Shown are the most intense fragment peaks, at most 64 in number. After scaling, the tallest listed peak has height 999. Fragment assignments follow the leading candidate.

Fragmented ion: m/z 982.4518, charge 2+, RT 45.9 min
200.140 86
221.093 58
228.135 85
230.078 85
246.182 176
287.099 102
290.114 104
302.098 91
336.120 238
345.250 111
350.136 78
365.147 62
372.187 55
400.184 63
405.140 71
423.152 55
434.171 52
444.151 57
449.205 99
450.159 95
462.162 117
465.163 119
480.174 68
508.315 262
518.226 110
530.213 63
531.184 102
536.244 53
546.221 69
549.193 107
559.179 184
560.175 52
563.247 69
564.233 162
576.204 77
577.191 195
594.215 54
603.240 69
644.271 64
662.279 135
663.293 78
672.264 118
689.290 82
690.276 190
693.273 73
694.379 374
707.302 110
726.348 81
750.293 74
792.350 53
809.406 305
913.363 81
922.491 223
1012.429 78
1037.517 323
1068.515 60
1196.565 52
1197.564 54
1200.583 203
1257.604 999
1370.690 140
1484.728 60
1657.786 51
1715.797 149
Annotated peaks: 246.182 is y2, 345.250 is y3, 508.315 is y4, 694.379 is y6, 809.406 is y7, 922.491 is y8, 1037.517 is y9, 1200.583 is y10, 1257.604 is y11, 1370.690 is y12, 1484.728 is y13, 365.147 is b4, 480.174 is b5, 594.215 is b6, 707.302 is b7, 290.114 is b3-H2O, 462.162 is b5-H2O, 576.204 is b6-H2O, 577.191 is b6-NH3, 689.290 is b7-H2O, 690.276 is b7-NH3, 200.140 is int. NI-CO, 221.093 is int. YG, 228.135 is int. NI, 230.078 is int. DN, 287.099 is int. GDN, 302.098 is int. N(+0.98)GE, 336.120 is int. YGD, 350.136 is int. GEY, 400.184 is int. GDNI, 423.152 is int. SYGD, 449.205 is int. IGYD, 465.163 is int. N(+0.98)GEY
Best match: GSYGDNIGYDIN(+0.98)GEYVVK (99%)
Modified residues: deamidation on N12
Elemental formula: C87H126N20O32
Precursor error: +2.2 ppm
Backbone bonds with an ion: 12 of 17
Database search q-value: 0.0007
Residues the ladder does not order: G1-G4, G13-E14, V17-K18

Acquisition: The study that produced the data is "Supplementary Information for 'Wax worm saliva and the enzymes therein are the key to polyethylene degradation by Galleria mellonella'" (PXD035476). Material from Galleria mellonella was analysed. The digesting enzyme was trypsin. The measurements were made on Q Exactive HF.